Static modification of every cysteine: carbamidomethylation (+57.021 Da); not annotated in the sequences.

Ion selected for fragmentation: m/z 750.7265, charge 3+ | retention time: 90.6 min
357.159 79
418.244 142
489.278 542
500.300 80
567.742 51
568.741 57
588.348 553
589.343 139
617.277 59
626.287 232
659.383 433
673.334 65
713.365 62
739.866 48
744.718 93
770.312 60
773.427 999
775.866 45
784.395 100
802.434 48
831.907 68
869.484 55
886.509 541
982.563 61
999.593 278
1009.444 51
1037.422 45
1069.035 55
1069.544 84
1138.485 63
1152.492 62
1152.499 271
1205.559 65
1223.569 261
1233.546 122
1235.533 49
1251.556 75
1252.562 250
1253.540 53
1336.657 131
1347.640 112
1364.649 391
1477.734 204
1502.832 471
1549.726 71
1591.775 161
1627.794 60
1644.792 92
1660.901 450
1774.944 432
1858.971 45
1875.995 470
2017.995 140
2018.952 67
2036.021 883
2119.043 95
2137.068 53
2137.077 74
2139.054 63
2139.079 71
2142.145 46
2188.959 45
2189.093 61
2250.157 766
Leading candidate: ITCTNGTPIDGVLINAVASVGR with a sodium ion in place of a proton (+21.982 Da); the site is not settled, 90%
Source protein: Tail fiber protein (A0A6M4B9N9) | Position in protein: 110-131
Fragment matches: 773.427 = y8 | 2036.021 = y20 | 2250.157 = precursor | 588.348 = y6 | 489.278 = y5 | 886.509 = y9 | 1502.832 = y15 | 1875.995 = y19 | 1660.901 = y17 | 659.383 = y7 | 1774.944 = y18 | 1364.649 = b13 | 999.593 = y10 | 1152.499 = b11 | 1223.569 = a12 | 1477.734 = b14 | 1591.775 = b15 | 418.244 = y4 | 2017.995 = y20-H2O | 1336.657 = a13 | 1233.546 = b12-H2O | 2119.043 = y21-H2O | 744.718 = precursor-H2O³⁺ | 1644.792 = b16-H2O | 1069.544 = y21²⁺ isotope | 500.300 = y10²⁺ | 357.159 = b3-H2O | 1251.556 = b12 | 982.563 = y10-NH3 | 869.484 = y9-NH3 | 1069.035 = y21²⁺ | 2137.068 = y21 | 1858.971 = y19-NH3

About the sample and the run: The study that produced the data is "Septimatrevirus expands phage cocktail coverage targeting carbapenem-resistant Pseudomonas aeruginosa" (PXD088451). Protease for the digest: trypsin. Data acquired on timsTOF HT.